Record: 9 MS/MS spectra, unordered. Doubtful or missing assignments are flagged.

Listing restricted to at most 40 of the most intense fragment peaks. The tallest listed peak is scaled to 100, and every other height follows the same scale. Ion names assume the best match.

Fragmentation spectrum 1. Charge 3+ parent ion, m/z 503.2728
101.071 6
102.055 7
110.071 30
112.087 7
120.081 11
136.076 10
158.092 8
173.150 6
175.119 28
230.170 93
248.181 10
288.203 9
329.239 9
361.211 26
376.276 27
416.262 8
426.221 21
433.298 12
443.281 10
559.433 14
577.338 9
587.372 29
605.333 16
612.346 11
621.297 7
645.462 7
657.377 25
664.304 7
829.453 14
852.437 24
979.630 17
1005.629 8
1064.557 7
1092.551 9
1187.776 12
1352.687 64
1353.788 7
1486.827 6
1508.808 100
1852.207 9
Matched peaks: y1 = 175.119, y4 = 416.262, y9^2+ = 426.221, b1 = 329.239, b2 = 443.281, b4 = 657.377, b9 = 1092.551, y1-NH3 = 158.092, y7-NH3 = 664.304, a9 = 1064.557, Imm-R-NH3 = 112.087, tag ion = 230.170
Best candidate: [TMT6plex]-VNVDAVGGEALGR + a sodium ion in place of a proton (+21.982 Da) (site open) (weak)

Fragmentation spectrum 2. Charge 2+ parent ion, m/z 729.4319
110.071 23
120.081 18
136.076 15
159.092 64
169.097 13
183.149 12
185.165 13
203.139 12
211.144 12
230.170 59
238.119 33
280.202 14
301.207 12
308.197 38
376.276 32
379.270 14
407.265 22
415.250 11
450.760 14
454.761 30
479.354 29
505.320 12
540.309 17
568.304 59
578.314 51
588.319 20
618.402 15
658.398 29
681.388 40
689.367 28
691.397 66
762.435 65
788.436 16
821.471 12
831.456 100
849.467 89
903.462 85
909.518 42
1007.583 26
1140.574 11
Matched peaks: y2 = 203.139, b1 = 301.207, b2 = 415.250, b3 = 578.314, b4 = 691.397, b5 = 762.435, b6 = 849.467, b6-H2O = 831.456, a6 = 821.471, int(PPL) = 308.197, int(PPLV) = 407.265, Imm-Y = 136.076, tag ion = 230.170
Best candidate: [TMT6plex]-ANYLASPPLVIA (very strong)
Elemental formula: C66[13C]4H113N14[15N]O18; Theoretical neutral mass: 1456.8493 Da; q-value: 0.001; Stretches of unproven order: P7-V10, I11-A12

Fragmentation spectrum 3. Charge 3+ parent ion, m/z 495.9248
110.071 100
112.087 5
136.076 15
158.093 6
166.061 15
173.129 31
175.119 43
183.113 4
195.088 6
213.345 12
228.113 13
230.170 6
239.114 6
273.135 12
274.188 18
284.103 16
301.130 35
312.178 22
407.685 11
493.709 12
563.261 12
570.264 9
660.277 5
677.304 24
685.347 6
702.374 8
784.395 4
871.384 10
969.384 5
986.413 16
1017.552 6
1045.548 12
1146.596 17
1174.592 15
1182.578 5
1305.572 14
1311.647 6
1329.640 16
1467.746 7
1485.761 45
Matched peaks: y1 = 175.119, y2 = 312.178, y4 = 570.264, y6 = 784.395, b5 = 702.374, b8 = 1045.548, b9 = 1174.592, b10 = 1311.647, y1-NH3 = 158.093, b5-NH3 = 685.347, a8 = 1017.552, a9 = 1146.596, p = 1485.761, Imm-H = 110.071, Imm-R-NH3 = 112.087, tag ion = 230.170
Best candidate: [TMT6plex]-SGGRDTIEEHR (very strong)
Elemental formula: C57[13C]4H101N20[15N]O22; Theoretical neutral mass: 1484.7535 Da; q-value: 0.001; Stretches of unproven order: S1-D5, T6-I7

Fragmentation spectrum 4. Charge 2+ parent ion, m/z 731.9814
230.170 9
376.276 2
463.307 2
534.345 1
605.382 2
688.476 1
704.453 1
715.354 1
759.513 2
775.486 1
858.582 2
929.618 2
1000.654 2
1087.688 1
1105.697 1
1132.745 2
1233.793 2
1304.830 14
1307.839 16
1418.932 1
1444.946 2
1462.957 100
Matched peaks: y1 = 376.276, y2 = 463.307, y3 = 534.345, y4 = 605.382, y5 = 704.453, y6 = 775.486, y7 = 1132.745, b2 = 688.476, b3 = 759.513, b4 = 858.582, b5 = 929.618, b6 = 1000.654, b7 = 1087.688, p = 1462.957, tag ion = 230.170
Best candidate: [TMT6plex]-TK[TMT6plex]AVAASK[TMT6plex] (strong)
Elemental formula: C57[13C]12H122N13[15N]3O17; Theoretical neutral mass: 1461.9487 Da; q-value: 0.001; Stretches of unproven order: none

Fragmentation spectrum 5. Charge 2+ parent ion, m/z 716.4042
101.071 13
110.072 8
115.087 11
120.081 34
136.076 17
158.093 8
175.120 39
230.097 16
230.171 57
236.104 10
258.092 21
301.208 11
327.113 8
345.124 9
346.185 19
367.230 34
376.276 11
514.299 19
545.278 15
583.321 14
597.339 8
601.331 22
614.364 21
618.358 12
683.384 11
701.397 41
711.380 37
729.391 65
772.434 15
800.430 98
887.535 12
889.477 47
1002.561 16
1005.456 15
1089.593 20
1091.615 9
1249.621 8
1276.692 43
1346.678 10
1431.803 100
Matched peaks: y1 = 175.120, y8 = 887.535, y9 = 1002.561, b1 = 301.208, b3 = 545.278, y1-NH3 = 158.093, p = 1431.803, Imm-Q = 101.071, tag ion = 230.171
Best candidate: [TMT6plex]-AEDITTGQVLR (moderate)

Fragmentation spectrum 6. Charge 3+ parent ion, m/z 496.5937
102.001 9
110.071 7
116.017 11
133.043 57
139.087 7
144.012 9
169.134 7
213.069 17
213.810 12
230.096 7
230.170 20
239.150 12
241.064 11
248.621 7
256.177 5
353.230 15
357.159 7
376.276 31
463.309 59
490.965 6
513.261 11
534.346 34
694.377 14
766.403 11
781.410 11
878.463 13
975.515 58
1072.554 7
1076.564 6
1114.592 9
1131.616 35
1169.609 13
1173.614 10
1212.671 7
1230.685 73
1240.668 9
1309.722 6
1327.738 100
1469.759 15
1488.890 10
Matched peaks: y1 = 376.276, y2 = 463.309, y3 = 534.346, y4 = 694.377, y5 = 781.410, y6 = 878.463, y7 = 975.515, y8 = 1131.616, y9 = 1230.685, y10 = 1327.738, b3 = 357.159, b4 = 513.261, y8-NH3 = 1114.592, y9-H2O = 1212.671, y10-H2O = 1309.722, b4-NH3^2+ = 248.621, a1 = 133.043, a2 = 230.096, int(VR) = 256.177, int(PVR) = 353.230, tag ion = 230.170
Best candidate: C[Carbamidomethyl]PVRPPSC[Carbamidomethyl]ASK[TMT6plex] (very strong)
Elemental formula: C59[13C]4H107N18[15N]O18S2; Theoretical neutral mass: 1486.7587 Da; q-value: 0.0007; Stretches of unproven order: none

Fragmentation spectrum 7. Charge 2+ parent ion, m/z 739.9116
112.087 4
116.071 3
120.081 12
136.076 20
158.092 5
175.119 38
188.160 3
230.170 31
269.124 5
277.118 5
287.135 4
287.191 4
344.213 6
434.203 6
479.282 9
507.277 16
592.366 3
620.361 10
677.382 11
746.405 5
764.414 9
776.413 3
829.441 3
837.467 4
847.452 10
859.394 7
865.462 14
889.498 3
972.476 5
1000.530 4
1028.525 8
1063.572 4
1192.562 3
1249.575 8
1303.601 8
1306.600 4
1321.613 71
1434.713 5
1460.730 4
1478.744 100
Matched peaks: y1 = 175.119, y10 = 1063.572, b5 = 776.413, b6 = 889.498, y1-NH3 = 158.092, Imm-R-NH3 = 112.087, tag ion = 230.170
Best candidate: [TMT6plex]-WTTGTIISSQR (moderate)

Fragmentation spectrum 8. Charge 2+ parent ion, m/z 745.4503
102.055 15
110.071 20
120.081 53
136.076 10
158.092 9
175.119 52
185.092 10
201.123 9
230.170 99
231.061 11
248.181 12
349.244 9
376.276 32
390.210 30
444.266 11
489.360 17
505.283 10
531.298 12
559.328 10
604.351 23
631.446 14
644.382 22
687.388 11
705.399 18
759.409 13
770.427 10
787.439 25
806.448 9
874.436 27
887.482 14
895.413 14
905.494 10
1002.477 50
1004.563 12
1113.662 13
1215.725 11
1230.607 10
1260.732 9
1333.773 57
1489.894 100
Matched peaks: y1 = 175.119, y11 = 1113.662, b7 = 905.494, b8 = 1004.563, y1-NH3 = 158.092, b7-H2O = 887.482, a1 = 349.244, p = 1489.894, Imm-E = 102.055, Imm-F = 120.081, tag ion = 230.170
Best candidate: [TMT6plex]-FGGLAETVLVVR (strong)
Elemental formula: C66[13C]4H117N16[15N]O18; Theoretical neutral mass: 1488.8867 Da; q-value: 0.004; Stretches of unproven order: G2-T7, L9-V11

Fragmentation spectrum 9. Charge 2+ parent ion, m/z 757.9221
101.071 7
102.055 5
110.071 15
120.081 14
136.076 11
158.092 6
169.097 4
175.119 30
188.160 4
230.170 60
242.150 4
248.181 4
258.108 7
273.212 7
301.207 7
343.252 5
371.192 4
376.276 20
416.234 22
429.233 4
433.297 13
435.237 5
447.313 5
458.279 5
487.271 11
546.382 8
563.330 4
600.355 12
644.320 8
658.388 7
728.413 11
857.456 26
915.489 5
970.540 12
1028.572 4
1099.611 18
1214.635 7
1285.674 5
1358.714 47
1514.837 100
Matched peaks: y1 = 175.119, y5 = 658.388, y7 = 915.489, y8 = 1028.572, y9 = 1099.611, y10 = 1214.635, b1 = 301.207, b2 = 416.234, b3 = 487.271, b4 = 600.355, b5 = 728.413, b6 = 857.456, b7 = 970.540, y1-NH3 = 158.092, a1 = 273.212, p = 1514.837, int(LQE) = 371.192, Imm-Q = 101.071, Imm-E = 102.055, tag ion = 230.170
Best candidate: [TMT6plex]-ADALQEIIQER (very strong)
Elemental formula: C62[13C]4H112N17[15N]O22; Theoretical neutral mass: 1513.8303 Da; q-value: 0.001; Stretches of unproven order: I8-E10

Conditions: Sample species: Homo sapiens. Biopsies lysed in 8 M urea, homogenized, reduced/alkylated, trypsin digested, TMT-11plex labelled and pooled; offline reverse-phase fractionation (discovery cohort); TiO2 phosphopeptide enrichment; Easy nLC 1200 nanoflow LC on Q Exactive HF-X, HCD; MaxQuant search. Digestion protease: trypsin. Source instrument: Q Exactive HF-X. Fragment peaks have been charge-reduced to 1+ wherever their charge could be determined.